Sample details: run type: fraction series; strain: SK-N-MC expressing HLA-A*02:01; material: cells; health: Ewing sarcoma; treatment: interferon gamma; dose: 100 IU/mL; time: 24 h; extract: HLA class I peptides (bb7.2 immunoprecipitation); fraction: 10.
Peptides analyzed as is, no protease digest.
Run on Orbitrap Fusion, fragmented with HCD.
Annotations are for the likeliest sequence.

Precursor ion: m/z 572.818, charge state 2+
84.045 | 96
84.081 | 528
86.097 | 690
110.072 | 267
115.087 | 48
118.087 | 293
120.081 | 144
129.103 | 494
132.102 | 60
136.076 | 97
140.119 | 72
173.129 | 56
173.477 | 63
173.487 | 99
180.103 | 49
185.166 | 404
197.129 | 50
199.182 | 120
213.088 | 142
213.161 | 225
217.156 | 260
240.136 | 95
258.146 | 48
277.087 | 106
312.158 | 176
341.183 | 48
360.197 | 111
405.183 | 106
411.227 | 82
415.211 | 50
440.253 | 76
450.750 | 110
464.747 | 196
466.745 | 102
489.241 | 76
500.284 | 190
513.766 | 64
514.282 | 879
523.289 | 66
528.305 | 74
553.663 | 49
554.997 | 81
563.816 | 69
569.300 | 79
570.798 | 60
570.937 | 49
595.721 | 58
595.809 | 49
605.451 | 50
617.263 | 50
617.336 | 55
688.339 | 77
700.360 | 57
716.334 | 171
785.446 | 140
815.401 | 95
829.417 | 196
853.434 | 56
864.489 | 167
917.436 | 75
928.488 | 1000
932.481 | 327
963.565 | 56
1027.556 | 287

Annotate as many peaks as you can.
* 118.09 = y1
* 217.16 = y2
* 528.31 = y5
* 785.45 = y7
* 932.48 = y8
* 466.75 = y8^2+
* 523.29 = y9^2+
* 213.16 = b2
* 360.20 = b3
* 489.24 = b4
* 617.34 = b5
* 829.42 = b7
* 415.21 = b7^2+
* 928.49 = b8
* 464.75 = b8^2+
* 1027.56 = b9
* 514.28 = b9^2+
* 864.49 = b8-CH4SO
* 185.17 = a2
* 563.82 = prec-H2O^2+
* 213.09 = PD internal
* 240.14 = EK-H2O internal
* 258.15 = EK internal
* 277.09 = M[Oxidation]E internal
* 312.16 = PDV internal
* 341.18 = KPD internal
* 405.18 = M[Oxidation]EK internal
* 411.23 = PDVV internal
* 440.25 = KPDV internal
* 84.05 = immonium E-H2O
* 84.08 = immonium K-NH3
* 86.10 = immonium L/I

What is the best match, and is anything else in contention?
1) VLM[Oxidation]EKPDVVV | 99%

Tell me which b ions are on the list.
b2, b3, b4, b5, b7, b8 and b9.

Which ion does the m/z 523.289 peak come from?
m/z 523.289 = y9^2+; the last 9 residues (LMEKPDVVV), charge 2+.

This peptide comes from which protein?
Probable ATP-dependent RNA helicase DDX56 (DDX56, Q9NY93), residues 130 to 139.